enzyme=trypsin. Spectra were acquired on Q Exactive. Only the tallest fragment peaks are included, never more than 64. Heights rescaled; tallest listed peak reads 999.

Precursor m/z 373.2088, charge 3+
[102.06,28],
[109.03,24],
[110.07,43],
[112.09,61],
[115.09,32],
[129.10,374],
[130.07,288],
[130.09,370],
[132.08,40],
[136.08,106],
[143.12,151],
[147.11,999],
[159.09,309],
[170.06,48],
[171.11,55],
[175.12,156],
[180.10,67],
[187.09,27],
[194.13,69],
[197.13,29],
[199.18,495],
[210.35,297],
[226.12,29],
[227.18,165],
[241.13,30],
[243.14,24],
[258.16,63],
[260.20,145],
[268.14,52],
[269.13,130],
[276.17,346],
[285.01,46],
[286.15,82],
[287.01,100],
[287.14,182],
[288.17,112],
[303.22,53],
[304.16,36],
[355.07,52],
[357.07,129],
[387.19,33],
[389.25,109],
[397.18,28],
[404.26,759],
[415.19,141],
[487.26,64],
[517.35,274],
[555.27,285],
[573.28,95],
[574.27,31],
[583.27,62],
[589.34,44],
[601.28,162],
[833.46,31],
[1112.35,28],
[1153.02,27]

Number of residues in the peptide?
Residue count: 8.

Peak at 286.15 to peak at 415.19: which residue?
The distance between the peaks is 129.04, which fits the residue mass of glutamate (E), 129.04.

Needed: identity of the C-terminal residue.
Lysine (K)

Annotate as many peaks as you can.
* 147.11 = y1 +K
* 303.22 = y2 +R
* 404.26 = y3 +T
* 517.35 = y4 +L
* 286.15 = b2 +ER
* 415.19 = b3 +E
* 601.28 = b4 +W
* 129.10 = y1-H2O
* 130.09 = y1-NH3
* 268.14 = b2-H2O
* 269.13 = b2-NH3
* 397.18 = b3-H2O
* 583.27 = b4-H2O
* 102.06 = a1
* 258.16 = a2
* 387.19 = a3
* 573.28 = a4
* 112.09 = Imm-R-NH3
* 159.09 = Imm-W

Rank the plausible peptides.
EREWLTRK (confidence 99%)

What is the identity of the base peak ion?
Peak m/z 147.11 -> y1: the last residue (K), charge 1+.

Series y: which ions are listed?
y1, y2, y3 and y4.